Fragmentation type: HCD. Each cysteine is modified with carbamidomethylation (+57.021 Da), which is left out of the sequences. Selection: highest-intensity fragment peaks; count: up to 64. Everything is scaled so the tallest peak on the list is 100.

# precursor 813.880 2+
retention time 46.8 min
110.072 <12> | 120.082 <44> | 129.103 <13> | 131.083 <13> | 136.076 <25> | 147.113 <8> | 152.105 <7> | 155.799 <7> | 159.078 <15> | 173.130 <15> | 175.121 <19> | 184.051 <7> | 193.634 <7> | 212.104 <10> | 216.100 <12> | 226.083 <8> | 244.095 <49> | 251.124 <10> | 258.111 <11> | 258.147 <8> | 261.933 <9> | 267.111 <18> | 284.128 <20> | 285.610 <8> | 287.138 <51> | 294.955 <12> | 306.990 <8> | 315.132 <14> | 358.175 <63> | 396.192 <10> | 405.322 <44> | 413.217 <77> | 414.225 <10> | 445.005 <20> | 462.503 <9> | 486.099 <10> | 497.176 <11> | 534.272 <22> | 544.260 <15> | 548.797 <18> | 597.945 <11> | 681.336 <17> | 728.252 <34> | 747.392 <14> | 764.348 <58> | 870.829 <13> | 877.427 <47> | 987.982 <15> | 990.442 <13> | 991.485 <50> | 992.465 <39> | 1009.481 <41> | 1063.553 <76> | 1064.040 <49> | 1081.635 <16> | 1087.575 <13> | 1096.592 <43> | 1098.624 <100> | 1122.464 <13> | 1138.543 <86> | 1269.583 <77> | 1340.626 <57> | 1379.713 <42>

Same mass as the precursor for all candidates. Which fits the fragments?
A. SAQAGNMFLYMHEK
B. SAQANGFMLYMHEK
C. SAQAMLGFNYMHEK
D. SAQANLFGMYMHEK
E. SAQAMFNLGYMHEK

The answer is E.

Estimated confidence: 99%
Annotated peaks: y9+ at 1138.543; y3+ at 413.217; y10+ at 1269.583; b4+ at 358.175; y6+ at 764.348; y11+ at 1340.626; b3+ at 287.138; y8+ at 991.485; y7+ at 877.427; F immonium at 120.082; Y immonium at 136.076; HE internal at 267.111; y4+ at 544.260; b2+ at 159.078; a2+ at 131.083; y1-H2O+ at 129.103; H immonium at 110.072; y3-NH3+ at 396.192; y2-H2O+ at 258.147; y1+ at 147.113